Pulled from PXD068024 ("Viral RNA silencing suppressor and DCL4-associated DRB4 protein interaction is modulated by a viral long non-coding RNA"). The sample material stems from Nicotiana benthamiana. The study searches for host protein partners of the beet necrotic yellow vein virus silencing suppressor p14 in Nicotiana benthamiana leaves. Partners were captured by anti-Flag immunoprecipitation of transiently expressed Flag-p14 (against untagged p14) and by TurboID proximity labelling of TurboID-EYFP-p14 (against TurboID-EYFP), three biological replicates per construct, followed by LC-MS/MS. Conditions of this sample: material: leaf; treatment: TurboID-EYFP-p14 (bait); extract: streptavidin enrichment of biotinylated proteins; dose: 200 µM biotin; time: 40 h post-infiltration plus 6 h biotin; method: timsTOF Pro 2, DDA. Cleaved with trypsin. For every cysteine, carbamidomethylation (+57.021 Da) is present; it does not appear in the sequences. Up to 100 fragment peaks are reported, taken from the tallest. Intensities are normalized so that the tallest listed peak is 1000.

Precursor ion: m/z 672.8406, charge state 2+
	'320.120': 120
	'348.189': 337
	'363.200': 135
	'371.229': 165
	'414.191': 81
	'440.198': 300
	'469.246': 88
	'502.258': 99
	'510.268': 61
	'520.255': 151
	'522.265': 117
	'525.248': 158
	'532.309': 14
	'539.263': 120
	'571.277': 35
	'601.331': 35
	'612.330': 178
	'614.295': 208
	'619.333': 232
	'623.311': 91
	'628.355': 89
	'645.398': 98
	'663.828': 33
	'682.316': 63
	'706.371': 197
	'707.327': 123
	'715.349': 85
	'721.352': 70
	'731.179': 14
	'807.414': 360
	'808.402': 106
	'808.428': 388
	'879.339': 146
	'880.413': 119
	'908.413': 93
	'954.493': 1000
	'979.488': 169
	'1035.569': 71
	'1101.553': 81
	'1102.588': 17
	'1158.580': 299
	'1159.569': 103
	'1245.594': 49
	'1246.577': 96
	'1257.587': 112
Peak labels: 348.19 = y3+ +NSK | 532.31 = y5+ +IA | 619.33 = y6+ +S | 706.37 = y7+ +S | 807.41 = y8+ +T | 954.49 = y9+ +F | 1101.55 = y10+ +F | 1158.58 = y11+ +G | 1245.59 = y12+ +S | 623.31 = y12++ | 601.33 = y6-H2O+ | 571.28 = y11-NH3++ | 614.30 = y12-H2O++ | 520.26 = b5-H2O+ | 979.49 = b10-H2O+ | 663.83 = prec-H2O++
Candidate peptides:
- VSGFFTSSIANSK (very strong)
Molecular formula: C60H93N15O20
Calculated mass: 1343.6721 Da
Precursor error: -4.1 ppm
Share of listed intensity explained: 49%
Backbone bonds with an ion: 9 of 12